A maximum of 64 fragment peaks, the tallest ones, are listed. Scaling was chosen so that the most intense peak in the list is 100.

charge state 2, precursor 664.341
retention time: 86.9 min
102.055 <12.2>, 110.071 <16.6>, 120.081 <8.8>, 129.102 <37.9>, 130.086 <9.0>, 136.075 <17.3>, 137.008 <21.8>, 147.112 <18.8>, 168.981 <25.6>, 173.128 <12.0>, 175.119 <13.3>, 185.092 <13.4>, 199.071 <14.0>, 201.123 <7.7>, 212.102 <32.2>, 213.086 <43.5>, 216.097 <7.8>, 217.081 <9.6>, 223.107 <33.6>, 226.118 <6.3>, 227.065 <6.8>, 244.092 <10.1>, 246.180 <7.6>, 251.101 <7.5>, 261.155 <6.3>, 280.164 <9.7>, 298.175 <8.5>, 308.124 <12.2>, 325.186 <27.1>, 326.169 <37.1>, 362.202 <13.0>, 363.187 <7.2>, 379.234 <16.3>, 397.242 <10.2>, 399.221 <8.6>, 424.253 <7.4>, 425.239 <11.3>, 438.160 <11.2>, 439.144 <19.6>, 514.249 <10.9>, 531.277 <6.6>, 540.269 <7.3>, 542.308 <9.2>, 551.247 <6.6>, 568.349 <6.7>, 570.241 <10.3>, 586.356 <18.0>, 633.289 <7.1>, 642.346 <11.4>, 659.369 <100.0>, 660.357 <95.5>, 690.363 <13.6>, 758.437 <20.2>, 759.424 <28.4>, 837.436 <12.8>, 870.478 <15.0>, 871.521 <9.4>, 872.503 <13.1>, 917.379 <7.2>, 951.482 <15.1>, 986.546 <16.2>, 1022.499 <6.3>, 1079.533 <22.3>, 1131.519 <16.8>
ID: EDPN[+0.9840]LVPSITNK, probability 55%; or EDPNLVPSITN[+0.9840]K, probability 15%
Neutral mass: 1326.667 Da
Peak labels, taking the likeliest candidate: 147.112 y1, 261.155 y2, 362.202 y3, 659.369 y6, 758.437 y7, 871.521 y8, 986.546 y9, 542.308 y10++, 570.241 b5, 129.102 y1-H2O, 130.086 y1-NH3, 642.346 y6-NH3, 227.065 b2-H2O, 439.144 b4-H2O, 102.055 a1, 217.081 a2, 280.164 int(PSI-H2O), 298.175 int(PSI), 326.169 int(PN[+0.9840]L), 397.242 int(LVPS), 399.221 int(PSIT), 425.239 int(PN[+0.9840]LV)

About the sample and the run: The study covers Macaca mulatta and Rattus norvegicus. The study develops an antibody-free, single-shot LC-MS/MS method to profile phosphorylation across the whole heat-stable tau protein, first in young versus aged rat frontal cortex and then in rhesus macaque prefrontal cortex. Macaques of different ages, young (<18 years) and aged (>18 years), including an aged animal with known low tau phosphorylation, were analysed. Each sample was run as total lysate and after TiO2 phosphopeptide enrichment, using either DTT or TCEP reduction. Heat-stable (boiled, high salt, beta-mercaptoethanol) brain lysate; DTT or TCEP reduction, iodoacetamide alkylation, trypsin digestion, C18 desalting; total or TiO2-enriched phosphopeptides; nanoAcquity C18 140 min gradient, Q Exactive Plus, top-20 DDA HCD. Recorded for this sample: material: dorsolateral prefrontal cortex; time: 15.5 years of age; age group: young; extract: heat-stable fraction, total lysate (unenriched). Digest: trypsin.